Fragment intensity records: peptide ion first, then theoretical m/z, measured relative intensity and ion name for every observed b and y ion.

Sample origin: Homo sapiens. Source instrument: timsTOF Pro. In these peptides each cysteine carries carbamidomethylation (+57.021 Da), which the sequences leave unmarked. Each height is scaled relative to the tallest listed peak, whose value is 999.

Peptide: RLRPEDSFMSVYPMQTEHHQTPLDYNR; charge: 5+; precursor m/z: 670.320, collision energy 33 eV
BEGIN PEAKS
289.162(169) <y2>
384.212(765) <b6 2+>
426.294(175) <b3>
452.225(500) <y3>
566.782(402) <b9 2+>
572.281(428) <y9 2+>
610.298(681) <b10 2+>
640.810(311) <y10 2+>
659.832(415) <b11 2+>
680.336(298) <y5>
705.331(71) <y11 2+>
741.364(331) <b12 2+>
755.855(422) <y12 2+>
777.389(493) <y6>
789.890(402) <b13 2+>
819.885(305) <y13 2+>
855.411(71) <b14 2+>
878.437(214) <y7>
885.405(285) <y14 2+>
933.931(999) <y15 2+>
1143.554(214) <y9>
END PEAKS

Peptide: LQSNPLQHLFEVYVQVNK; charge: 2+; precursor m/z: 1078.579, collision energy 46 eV
BEGIN PEAKS
261.156(999) <y2>
360.224(523) <y3>
488.283(642) <y4>
540.278(119) <b5>
750.414(297) <y6>
781.420(535) <b7>
918.479(119) <b8>
978.525(321) <y8>
1125.594(262) <y9>
END PEAKS

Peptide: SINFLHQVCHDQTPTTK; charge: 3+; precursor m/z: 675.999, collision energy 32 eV
BEGIN PEAKS
201.123(352) <b2>
248.160(182) <y2>
315.166(454) <b3>
420.722(488) <b7 2+>
446.261(340) <y4>
462.235(999) <b4>
464.230(261) <y8 2+>
470.256(221) <b8 2+>
544.245(449) <y9 2+>
547.309(596) <y5>
575.319(238) <b5>
593.780(443) <y10 2+>
657.809(301) <y11 2+>
675.367(392) <y6>
676.314(62) <b11 2+>
712.378(545) <b6>
726.338(601) <y12 2+>
740.344(460) <b12 2+>
782.880(68) <y13 2+>
790.394(278) <y7>
790.867(369) <b13 2+>
839.394(352) <b14 2+>
840.436(244) <b7>
856.415(295) <y14 2+>
913.436(431) <y15 2+>
927.453(193) <y8>
939.505(261) <b8>
1087.484(278) <y9>
1099.535(272) <b9>
1186.552(74) <y10>
1236.594(119) <b10>
1314.611(57) <y11>
END PEAKS

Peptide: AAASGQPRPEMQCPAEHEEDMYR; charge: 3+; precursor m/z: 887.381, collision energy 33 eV
BEGIN PEAKS
469.223(519) <y3>
486.231(283) <b6>
490.201(339) <y7 2+>
584.250(659) <y4>
638.767(933) <y10 2+>
692.808(236) <b13 2+>
713.292(104) <y5>
718.782(254) <y11 2+>
739.385(415) <b8>
782.811(94) <y12 2+>
842.335(104) <y6>
848.332(217) <y13 2+>
909.904(320) <b17 2+>
965.480(320) <b10>
974.425(198) <b18 2+>
979.394(104) <y7>
1087.956(452) <y17 2+>
1096.460(226) <b20 2+>
1096.520(368) <b11>
1108.436(330) <y8>
1151.986(763) <y18 2+>
1161.980(999) <b21 2+>
1180.496(311) <y19 2+>
1259.531(396) <y21 2+>
1276.526(198) <y10>
END PEAKS

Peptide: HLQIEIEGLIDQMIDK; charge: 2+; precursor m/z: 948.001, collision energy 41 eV
BEGIN PEAKS
251.150(999) <b2>
375.224(357) <y3>
379.209(742) <b3>
492.293(614) <b4>
506.264(143) <y4>
634.323(143) <y5>
734.420(328) <b6>
749.350(742) <y6>
1033.568(185) <b9>
1161.582(143) <y10>
1403.709(357) <y12>
1644.851(143) <y14>
END PEAKS

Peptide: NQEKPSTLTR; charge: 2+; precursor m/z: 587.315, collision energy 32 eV
BEGIN PEAKS
243.109(91) <b2>
372.151(355) <b3>
389.251(76) <y3>
490.298(197) <y4>
577.330(121) <y5>
674.383(999) <y6>
785.379(112) <b7>
802.478(194) <y7>
931.521(216) <y8>
END PEAKS

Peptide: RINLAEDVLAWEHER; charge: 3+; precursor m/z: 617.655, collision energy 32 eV
BEGIN PEAKS
284.682(471) <b5 2+>
304.162(96) <y2>
349.203(312) <b6 2+>
378.675(519) <y5 2+>
384.235(607) <b3>
406.717(208) <b7 2+>
414.193(288) <y6 2+>
441.220(80) <y3>
456.251(272) <b8 2+>
470.735(408) <y7 2+>
497.319(847) <b4>
520.270(599) <y8 2+>
548.311(647) <b10 2+>
568.357(408) <b5>
570.263(655) <y4>
642.304(543) <y10 2+>
697.399(288) <b6>
756.342(576) <y5>
812.426(999) <b7>
827.379(959) <y6>
911.495(576) <b8>
940.464(424) <y7>
1024.579(168) <b9>
1039.532(256) <y8>
1095.616(80) <b10>
1283.601(184) <y10>
END PEAKS

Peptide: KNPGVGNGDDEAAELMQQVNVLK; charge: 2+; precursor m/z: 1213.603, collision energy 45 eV
BEGIN PEAKS
243.145(679) <b2>
260.197(146) <y2>
473.308(186) <y4>
496.288(440) <b5>
572.377(653) <y5>
700.435(999) <y6>
959.534(320) <y8>
1072.618(653) <y9>
1154.507(533) <b12>
1343.735(546) <y12>
1467.671(559) <b15>
1472.778(173) <y13>
END PEAKS

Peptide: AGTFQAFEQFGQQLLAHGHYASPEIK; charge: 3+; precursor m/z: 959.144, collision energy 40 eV
BEGIN PEAKS
230.114(543) <b3>
260.197(293) <y2>
377.182(489) <b4>
486.292(489) <y4>
505.241(586) <b5>
569.786(652) <y10 2+>
573.324(391) <y5>
576.278(717) <b6>
605.304(684) <y11 2+>
644.361(456) <y6>
718.388(250) <y13 2+>
723.346(369) <b7>
807.425(261) <y7>
846.447(554) <y15 2+>
852.389(554) <b8>
874.958(543) <y16 2+>
944.484(130) <y8>
948.492(489) <y17 2+>
1001.505(228) <y9>
1012.521(565) <y18 2+>
1077.042(293) <y19 2+>
1138.564(109) <y10>
1150.577(608) <y20 2+>
1152.053(119) <b21 2+>
1186.095(999) <y21 2+>
1250.124(119) <y22 2+>
1308.617(456) <b24 2+>
1435.769(130) <y13>
END PEAKS

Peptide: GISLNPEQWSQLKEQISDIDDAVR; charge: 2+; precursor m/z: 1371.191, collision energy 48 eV
BEGIN PEAKS
345.224(999) <y3>
460.251(182) <y4>
582.325(182) <b6>
688.362(418) <y6>
711.367(472) <b7>
803.389(200) <y7>
839.426(618) <b8>
890.421(726) <y8>
1003.505(182) <y9>
END PEAKS

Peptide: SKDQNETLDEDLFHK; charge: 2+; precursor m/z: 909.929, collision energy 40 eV
BEGIN PEAKS
284.172(999) <y2>
331.161(255) <b3>
459.220(519) <b4>
544.324(382) <y4>
573.263(235) <b5>
659.351(108) <y5>
702.305(450) <b6>
788.394(558) <y6>
803.353(411) <b7>
903.421(421) <y7>
916.437(98) <b8>
1016.505(617) <y8>
1031.464(215) <b9>
1117.552(333) <y9>
1246.595(108) <y10>
1388.618(362) <b12>
1603.724(450) <y13>
END PEAKS

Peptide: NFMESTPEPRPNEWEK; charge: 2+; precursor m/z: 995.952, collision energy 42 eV
BEGIN PEAKS
262.119(999) <b2>
393.159(468) <b3>
462.235(544) <y3>
522.202(266) <b4>
609.234(152) <b5>
710.281(266) <b6>
802.373(986) <y6>
1055.527(367) <y8>
1281.622(455) <y10>
END PEAKS

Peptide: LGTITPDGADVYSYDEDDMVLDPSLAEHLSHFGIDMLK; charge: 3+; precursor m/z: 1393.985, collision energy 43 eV
BEGIN PEAKS
272.160(287) <b3>
385.245(698) <b4>
391.237(575) <y3>
486.292(999) <b5>
506.264(342) <y4>
676.370(342) <y6>
698.372(493) <b7>
749.380(137) <y13 2+>
897.964(370) <y16 2+>
955.477(150) <y17 2+>
960.497(137) <y8>
1242.101(602) <y22 2+>
1426.715(520) <y12>
1570.715(739) <y27 2+>
END PEAKS